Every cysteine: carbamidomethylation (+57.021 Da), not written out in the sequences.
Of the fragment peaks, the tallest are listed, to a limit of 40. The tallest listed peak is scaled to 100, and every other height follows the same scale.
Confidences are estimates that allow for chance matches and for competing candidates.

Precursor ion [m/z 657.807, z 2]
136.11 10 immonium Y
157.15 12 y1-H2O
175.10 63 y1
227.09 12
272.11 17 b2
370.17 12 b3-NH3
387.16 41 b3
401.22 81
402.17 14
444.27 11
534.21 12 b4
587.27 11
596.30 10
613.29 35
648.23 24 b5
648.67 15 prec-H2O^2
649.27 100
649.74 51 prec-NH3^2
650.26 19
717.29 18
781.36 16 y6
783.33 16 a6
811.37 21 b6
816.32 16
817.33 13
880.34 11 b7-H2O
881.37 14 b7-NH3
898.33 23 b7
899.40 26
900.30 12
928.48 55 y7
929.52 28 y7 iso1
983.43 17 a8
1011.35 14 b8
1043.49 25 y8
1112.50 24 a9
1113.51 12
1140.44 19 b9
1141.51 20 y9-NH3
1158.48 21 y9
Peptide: RDDFNYSLER
Probability correct: 99%
Alternative assignments: -
Modified residues: none
Formula: C56H83N17O20
Theoretical neutral mass: 1313.6000 Da
Matched intensity: 60%
Bonds covered: 9 of 9
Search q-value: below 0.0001
Source protein: Uncharacterized protein (Tery_3895, Q10XU4)
Location: 119-128
Organism: Trichodesmium erythraeum
Precursor neutral mass: 1313.599 Da
Residues whose order the peaks leave open: none

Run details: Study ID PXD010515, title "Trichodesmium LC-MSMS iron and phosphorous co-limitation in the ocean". The biological source of the sample is Trichodesmium erythraeum IMS101. Sample details: strain: IMS101. Digestion protease: trypsin. These spectra were measured on Orbitrap Fusion. MS2 resolution: low (0.5 m/z tolerance).